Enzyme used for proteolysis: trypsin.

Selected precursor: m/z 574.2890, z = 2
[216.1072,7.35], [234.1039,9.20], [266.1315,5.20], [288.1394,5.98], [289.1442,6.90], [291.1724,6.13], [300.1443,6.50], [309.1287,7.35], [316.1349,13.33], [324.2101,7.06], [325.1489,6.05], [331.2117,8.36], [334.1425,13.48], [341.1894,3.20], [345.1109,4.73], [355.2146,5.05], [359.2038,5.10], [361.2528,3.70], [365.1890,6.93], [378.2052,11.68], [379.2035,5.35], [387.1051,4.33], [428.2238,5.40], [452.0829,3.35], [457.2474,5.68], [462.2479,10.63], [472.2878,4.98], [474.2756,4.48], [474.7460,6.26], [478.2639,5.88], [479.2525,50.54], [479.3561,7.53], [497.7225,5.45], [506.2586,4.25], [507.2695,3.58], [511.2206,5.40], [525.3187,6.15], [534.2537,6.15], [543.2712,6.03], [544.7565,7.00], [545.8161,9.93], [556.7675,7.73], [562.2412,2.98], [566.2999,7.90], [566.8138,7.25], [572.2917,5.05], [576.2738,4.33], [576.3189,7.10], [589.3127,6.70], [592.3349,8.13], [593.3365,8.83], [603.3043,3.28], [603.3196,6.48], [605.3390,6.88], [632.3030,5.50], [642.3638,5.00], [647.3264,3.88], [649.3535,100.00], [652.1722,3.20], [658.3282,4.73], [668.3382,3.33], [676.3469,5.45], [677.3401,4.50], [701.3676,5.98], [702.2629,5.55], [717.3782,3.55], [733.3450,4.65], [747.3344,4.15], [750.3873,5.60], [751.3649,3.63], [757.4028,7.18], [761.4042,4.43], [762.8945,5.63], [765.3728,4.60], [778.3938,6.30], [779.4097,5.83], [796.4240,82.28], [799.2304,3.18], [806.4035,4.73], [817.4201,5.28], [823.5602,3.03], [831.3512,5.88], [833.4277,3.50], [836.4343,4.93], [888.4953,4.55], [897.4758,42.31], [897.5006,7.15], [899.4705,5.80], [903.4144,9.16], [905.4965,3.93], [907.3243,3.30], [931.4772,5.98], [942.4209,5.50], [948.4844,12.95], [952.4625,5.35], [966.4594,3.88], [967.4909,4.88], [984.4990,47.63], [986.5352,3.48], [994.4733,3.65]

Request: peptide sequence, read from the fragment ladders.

A neutral mass of 1146.563 Da follows from the precursor at m/z 574.2890 with charge 2+.

y-ion series, C-terminus onward, starting at 19.018 (water plus a proton):
y? 291.1724: +272.1546 = residues left unassigned
y? 378.2052: +87.0328 = S
y? 479.2525: +101.0473 = T
y? 592.3349: +113.0824 = L/I
y? 649.3535: +57.0186 = G
y? 796.4240: +147.0705 = F
y? 897.4758: +101.0518 = T
y? 984.4990: +87.0232 = S
From the last y ion to the whole peptide (MH+): 163.07 = Y

These steps get as far as YSTFGLTS[272.1546], leaving the gaps open. Each L may be isoleucine.

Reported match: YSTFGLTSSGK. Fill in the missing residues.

272.1546 Da is SGK, whose residues add up to 272.148.
Total: 1146.556 Da calculated, 1146.563 Da from the precursor.

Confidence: 99%
Assignments: y3 (291.1724), b3-H2O (334.1425), y4 (378.2052), y5 (479.2525), y6 (592.3349), y7 (649.3535), y8-NH3 (779.4097), y8 (796.4240), y9 (897.4758), y10-NH3 (967.4909), y10 (984.4990)